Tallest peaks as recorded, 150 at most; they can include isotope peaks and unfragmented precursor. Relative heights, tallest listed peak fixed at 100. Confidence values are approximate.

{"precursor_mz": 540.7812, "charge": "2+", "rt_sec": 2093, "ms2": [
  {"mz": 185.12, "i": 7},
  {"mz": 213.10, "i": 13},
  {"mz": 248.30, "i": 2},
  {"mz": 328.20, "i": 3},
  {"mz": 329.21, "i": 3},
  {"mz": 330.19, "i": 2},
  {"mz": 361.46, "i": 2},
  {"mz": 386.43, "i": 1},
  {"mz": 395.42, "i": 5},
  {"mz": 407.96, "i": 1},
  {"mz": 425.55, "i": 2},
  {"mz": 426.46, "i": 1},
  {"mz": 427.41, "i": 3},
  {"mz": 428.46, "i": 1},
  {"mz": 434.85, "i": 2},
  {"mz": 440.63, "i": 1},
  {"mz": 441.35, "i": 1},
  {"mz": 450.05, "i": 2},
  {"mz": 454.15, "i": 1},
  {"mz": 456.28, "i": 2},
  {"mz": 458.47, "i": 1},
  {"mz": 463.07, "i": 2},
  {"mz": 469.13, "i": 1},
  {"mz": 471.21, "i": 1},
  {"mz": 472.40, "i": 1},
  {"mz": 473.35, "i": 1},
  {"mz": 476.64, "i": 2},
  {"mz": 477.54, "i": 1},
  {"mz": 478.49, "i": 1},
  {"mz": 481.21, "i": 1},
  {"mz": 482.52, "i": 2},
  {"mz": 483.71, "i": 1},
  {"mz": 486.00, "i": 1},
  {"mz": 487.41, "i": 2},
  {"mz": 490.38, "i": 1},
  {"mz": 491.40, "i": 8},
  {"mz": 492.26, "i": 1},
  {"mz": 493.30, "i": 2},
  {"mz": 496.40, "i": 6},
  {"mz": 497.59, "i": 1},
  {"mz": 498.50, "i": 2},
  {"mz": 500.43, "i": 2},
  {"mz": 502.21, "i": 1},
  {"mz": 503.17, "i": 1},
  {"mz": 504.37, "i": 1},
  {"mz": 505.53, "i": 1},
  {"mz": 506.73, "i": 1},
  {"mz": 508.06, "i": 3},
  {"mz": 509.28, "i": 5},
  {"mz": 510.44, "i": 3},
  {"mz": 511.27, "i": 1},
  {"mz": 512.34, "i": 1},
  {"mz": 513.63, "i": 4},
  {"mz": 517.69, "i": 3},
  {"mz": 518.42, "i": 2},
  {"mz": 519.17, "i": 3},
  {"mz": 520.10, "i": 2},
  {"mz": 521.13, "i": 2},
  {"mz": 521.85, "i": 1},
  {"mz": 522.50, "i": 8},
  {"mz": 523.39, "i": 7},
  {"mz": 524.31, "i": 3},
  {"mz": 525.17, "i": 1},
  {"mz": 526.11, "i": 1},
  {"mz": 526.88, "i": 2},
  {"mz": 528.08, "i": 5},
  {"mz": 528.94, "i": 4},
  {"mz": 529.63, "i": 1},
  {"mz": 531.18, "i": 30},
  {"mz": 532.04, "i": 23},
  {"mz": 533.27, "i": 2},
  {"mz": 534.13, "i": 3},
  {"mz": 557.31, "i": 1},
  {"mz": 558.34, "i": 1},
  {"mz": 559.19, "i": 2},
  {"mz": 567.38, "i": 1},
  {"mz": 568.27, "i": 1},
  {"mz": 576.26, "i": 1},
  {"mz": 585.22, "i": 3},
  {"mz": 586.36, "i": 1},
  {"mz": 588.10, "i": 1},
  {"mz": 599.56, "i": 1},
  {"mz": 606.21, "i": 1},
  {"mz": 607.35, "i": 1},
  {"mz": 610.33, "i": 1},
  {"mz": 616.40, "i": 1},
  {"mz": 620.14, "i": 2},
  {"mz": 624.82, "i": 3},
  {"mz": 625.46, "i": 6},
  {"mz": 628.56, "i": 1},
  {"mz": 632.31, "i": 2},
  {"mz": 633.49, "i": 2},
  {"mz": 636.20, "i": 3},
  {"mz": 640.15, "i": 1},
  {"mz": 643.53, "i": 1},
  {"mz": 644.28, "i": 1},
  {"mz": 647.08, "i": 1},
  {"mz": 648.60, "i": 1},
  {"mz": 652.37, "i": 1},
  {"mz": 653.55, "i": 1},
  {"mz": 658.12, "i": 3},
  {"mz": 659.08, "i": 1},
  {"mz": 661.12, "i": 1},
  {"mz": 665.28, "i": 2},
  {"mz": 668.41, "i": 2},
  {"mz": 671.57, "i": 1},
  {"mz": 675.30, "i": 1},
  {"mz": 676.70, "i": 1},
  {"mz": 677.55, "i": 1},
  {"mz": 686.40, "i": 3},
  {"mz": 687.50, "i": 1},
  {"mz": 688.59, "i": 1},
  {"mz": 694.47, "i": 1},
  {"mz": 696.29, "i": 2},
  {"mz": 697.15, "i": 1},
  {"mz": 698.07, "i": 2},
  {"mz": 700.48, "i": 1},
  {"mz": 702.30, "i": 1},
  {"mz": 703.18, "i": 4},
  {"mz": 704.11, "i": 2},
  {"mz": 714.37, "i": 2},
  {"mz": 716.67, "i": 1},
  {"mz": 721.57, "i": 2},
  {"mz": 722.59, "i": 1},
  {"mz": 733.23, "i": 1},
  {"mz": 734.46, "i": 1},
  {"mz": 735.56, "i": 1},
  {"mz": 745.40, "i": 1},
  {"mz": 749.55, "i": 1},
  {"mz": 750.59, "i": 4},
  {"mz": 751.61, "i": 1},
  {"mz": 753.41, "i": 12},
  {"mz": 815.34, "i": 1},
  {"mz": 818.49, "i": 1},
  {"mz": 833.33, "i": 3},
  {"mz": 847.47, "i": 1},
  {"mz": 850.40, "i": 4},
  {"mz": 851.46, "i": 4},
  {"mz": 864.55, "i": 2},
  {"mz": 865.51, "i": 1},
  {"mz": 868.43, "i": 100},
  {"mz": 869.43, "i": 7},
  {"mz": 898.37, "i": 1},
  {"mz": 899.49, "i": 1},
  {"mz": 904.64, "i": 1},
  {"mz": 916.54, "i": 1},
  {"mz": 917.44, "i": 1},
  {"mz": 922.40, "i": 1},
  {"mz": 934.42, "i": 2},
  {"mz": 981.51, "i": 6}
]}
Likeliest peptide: VLDQETFTK
How sure: 99%
Calculated monoisotopic mass: 1079.5499 Da; Precursor mass error: -1.9 ppm; Cleavages seen: 8 of 8; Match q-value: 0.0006; Measured neutral mass: 1079.548 Da
Ions assigned: 868.43 (y7) | 213.10 (b2) | 753.41 (y6) | 185.12 (a2) | 869.43 (y7 13C) | 496.40 (y4) | 981.51 (y8) | 625.46 (y5) | 395.42 (y3) | 851.46 (y7-NH3) | 850.40 (y7-H2O) | 686.40 (b6) | 833.33 (b7) | 585.22 (b5) | 328.20 (b3) | 668.41 (b6-H2O) | 934.42 (b8) | 586.36 (b5 13C) | 687.50 (b6 13C) | 497.59 (y4 13C)

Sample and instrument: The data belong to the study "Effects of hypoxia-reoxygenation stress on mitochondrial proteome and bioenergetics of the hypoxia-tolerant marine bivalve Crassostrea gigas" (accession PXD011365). The sample was prepared from Magallana gigas. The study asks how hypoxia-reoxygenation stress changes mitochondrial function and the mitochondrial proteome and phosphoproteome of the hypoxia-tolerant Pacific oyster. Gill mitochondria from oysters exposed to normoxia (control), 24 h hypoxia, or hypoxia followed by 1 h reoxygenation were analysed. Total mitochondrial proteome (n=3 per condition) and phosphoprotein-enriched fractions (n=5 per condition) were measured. Conditions of this sample: material: gill mitochondria. The peptides result from digestion with trypsin. Fragmentation: CID. The fragment scans are low resolution (about ±0.5 m/z).